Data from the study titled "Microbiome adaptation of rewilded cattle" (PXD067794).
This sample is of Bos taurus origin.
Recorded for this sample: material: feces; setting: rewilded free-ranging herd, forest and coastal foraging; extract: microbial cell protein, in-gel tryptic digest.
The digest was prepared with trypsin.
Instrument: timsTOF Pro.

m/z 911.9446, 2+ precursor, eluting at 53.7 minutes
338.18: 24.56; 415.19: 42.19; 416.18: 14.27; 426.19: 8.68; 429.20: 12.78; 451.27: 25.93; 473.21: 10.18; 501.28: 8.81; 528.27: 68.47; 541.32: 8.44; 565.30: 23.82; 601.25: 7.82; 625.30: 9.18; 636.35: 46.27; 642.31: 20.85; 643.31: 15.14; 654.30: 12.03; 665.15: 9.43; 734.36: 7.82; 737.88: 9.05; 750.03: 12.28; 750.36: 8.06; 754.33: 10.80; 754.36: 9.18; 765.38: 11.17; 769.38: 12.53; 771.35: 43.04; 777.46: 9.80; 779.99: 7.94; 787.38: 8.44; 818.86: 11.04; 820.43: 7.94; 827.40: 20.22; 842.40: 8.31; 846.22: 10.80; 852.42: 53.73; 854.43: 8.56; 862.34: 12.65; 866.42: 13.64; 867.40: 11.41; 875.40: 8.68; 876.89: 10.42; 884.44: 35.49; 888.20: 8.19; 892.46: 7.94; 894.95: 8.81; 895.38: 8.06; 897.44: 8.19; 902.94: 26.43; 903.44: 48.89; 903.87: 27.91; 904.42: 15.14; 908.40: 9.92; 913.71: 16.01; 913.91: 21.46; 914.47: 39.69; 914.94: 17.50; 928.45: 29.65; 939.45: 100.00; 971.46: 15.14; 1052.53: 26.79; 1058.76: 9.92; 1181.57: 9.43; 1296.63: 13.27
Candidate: AVDQ[Deamidated]LNELSSEANLYR [0.95]
Mods: deamidation on Q4; Calculated mass: 1821.8745 Da; Precursor mass error: +0.1 ppm; Bonds covered: 12 of 15; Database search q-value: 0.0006; Observed mass: 1821.875 Da
Fragment matches:
| m/z | ion |
|---|---|
| 338.18 | y2+ |
| 415.19 | b4+ |
| 451.27 | y3+ |
| 528.27 | b5+ |
| 565.30 | y4+ |
| 636.35 | y5+ |
| 642.31 | b6+ |
| 754.33 | b7-NH3+ |
| 765.38 | y6+ |
| 769.38 | y13++ |
| 771.35 | b7+ |
| 852.42 | y7+ |
| 866.42 | b8-H2O+ |
| 867.40 | b8-NH3+ |
| 884.44 | b8+ |
| 902.94 | precursor-H2O++ |
| 903.44 | precursor-NH3++ |
| 939.45 | y8+ |
| 971.46 | b9+ |
| 1052.53 | y9+ |
| 1181.57 | y10+ |